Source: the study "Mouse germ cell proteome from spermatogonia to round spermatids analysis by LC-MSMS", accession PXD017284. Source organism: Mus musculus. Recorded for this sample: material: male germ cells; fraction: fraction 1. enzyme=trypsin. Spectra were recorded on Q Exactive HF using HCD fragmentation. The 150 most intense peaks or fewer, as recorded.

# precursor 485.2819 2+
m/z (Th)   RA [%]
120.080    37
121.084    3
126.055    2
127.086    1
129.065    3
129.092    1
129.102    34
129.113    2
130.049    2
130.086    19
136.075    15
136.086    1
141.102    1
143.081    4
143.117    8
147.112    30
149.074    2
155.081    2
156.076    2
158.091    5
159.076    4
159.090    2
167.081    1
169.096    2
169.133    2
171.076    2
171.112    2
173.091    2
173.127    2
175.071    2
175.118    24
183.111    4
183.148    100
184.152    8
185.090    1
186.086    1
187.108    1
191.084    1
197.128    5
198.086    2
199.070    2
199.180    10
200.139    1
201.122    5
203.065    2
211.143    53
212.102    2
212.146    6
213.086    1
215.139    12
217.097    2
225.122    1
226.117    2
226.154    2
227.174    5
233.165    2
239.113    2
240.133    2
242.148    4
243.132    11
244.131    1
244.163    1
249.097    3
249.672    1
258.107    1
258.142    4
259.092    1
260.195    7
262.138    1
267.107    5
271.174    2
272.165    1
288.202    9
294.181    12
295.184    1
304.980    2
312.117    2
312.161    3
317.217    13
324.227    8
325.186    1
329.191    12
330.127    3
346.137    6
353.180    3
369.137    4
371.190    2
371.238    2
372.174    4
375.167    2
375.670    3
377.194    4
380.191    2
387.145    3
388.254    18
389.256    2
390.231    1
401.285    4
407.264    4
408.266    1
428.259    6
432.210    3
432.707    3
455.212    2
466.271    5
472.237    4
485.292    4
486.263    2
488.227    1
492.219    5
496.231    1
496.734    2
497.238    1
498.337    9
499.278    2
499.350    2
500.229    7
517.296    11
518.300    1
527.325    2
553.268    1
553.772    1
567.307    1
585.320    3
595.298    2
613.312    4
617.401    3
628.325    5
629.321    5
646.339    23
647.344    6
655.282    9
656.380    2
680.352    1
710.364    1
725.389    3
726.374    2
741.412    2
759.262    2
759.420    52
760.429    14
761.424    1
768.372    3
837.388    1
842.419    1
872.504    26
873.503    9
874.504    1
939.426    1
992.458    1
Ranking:
#1 PLIEEAGLK (prob. 99%)
Chemical formula: C44H76N10O14
Theoretical neutral mass: 968.5542 Da
Precursor error: -5.2 ppm
Share of listed intensity explained: 58%
Backbone bonds with an ion: 8 of 8
Neutral mass: 968.549 Da
Peak identities: y1 147.112; y2 260.195; y3 317.217; y4 388.254; y5 517.296; y6 646.339; y7 759.420; y8 872.504; b2 211.143; b3 324.227; b7 710.364; y1-H2O 129.102; y1-NH3 130.086; y6-H2O 628.325; y7-H2O 741.412; a2 183.148; internal AG 129.065; internal GL-CO 143.117; internal GL 171.112; internal LI-CO 199.180; internal IE-CO 215.139; internal IE-H2O 225.122; internal LI 227.174; internal AGL 242.148; internal IE 243.132; internal EAG 258.107; internal EE 259.092; internal EEA-H2O 312.117; internal EEA 330.127; internal EAGL 371.190; internal IEE 372.174; a2 M+1 184.152; b2 M+1 212.146; y4 M+1 389.256; y5 M+1 518.300; y6 M+1 647.344; y7 M+1 760.429; y8 M+1 873.503; y8 M+2 874.504